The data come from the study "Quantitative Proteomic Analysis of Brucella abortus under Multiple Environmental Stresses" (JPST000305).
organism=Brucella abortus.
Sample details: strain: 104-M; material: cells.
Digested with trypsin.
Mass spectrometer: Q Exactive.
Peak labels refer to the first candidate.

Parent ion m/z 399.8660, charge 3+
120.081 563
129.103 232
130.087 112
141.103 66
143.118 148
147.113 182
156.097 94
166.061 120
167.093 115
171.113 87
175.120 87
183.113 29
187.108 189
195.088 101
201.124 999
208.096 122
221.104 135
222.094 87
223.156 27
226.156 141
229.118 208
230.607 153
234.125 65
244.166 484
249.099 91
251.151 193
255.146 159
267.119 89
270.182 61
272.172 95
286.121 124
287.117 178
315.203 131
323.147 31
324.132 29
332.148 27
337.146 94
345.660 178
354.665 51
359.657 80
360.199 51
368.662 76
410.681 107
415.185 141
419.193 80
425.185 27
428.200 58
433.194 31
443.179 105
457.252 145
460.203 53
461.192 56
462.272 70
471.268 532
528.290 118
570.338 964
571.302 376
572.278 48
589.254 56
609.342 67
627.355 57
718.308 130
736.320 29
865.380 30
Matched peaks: 120.081 -> F immonium, 129.103 -> y1-H2O, 130.087 -> y1-NH3, 147.113 -> y1, 222.094 -> b4-H2O++, 226.156 -> y2-H2O, 244.166 -> y2, 249.099 -> b2-H2O, 286.121 -> b5-H2O++, 315.203 -> y3, 323.147 -> GHQ internal, 324.132 -> b3, 332.148 -> HGH internal, 359.657 -> b6-H2O++, 368.662 -> b6++, 433.194 -> b7-H2O++, 443.179 -> b4-H2O, 460.203 -> HGHQ internal, 461.192 -> b4, 462.272 -> y4, 589.254 -> b5, 609.342 -> y5, 718.308 -> b6-H2O, 736.320 -> b6, 865.380 -> b7-H2O
Best candidate: EHGHQFFAPK
Certainty: 99%
Calculated monoisotopic mass: 1196.5727 Da; Explained intensity: 32%; Cleavages seen: 7 of 9; Source protein: GDP-mannose 4,6-dehydratase (gmd, Q57EK3); Location: 352-361; Residues whose order the peaks leave open: E1-G3